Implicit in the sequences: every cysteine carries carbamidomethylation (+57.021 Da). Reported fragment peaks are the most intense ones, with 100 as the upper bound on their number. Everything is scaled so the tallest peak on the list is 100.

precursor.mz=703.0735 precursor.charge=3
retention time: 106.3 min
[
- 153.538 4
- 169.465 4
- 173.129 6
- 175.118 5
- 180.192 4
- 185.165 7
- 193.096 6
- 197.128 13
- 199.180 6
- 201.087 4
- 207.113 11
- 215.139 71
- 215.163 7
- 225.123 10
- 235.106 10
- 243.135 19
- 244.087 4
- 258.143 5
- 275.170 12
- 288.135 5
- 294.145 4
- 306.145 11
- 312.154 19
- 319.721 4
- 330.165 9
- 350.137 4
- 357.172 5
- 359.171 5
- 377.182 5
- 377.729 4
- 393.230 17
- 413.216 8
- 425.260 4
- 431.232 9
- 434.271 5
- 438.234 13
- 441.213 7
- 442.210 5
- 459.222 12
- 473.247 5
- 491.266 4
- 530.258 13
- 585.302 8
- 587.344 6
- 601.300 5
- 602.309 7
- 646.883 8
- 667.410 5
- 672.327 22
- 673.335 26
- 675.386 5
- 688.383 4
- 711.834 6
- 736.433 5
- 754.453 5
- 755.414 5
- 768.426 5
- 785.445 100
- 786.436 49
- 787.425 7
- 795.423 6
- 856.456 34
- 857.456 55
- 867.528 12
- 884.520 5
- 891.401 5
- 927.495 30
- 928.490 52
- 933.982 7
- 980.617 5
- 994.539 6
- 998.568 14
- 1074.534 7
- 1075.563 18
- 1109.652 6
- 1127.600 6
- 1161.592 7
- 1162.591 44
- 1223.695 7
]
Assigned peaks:
ion	m/z
a2	173.129
y1	175.118
b8++	377.729
y7++	393.230
b9-H2O++	425.260
b9++	434.271
y9-NH3++	491.266
y5	587.344
b7	667.410
b8-H2O	736.433
b8	754.453
y7-NH3	768.426
y7	785.445
b9	867.528
y8	884.520
b10	980.617
y9	998.568
b11	1109.652
y10	1127.600
b12	1223.695
Candidate sequences:
1. SLKPGALSIIENVPTIEGLR | 90%
Formula: C94H163N25O29 | Precursor mass error: -2.9 ppm | Bonds covered: 9 of 19 | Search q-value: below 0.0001 | Observed mass: 2106.199 Da | Stretches of unproven order: S1-L7, P14-T15, I16-L19
Looks chimeric with: ELSFAALSFYQK, 2+, precursor 702.36. Ions: b2 243.135, y2 275.170, b3 330.165, y3 438.234, y4 585.302, y7 856.456, y8 927.495, y10 1161.592

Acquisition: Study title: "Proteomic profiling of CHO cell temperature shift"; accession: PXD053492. Sample: Cricetulus griseus. The sample: strain: CHO-K1 (monoclonal antibody producing); material: cells; medium: SFM-II; treatment: 37 °C (no shift). The protease here was trypsin. Instrument: Orbitrap Eclipse; fragmentation: HCD.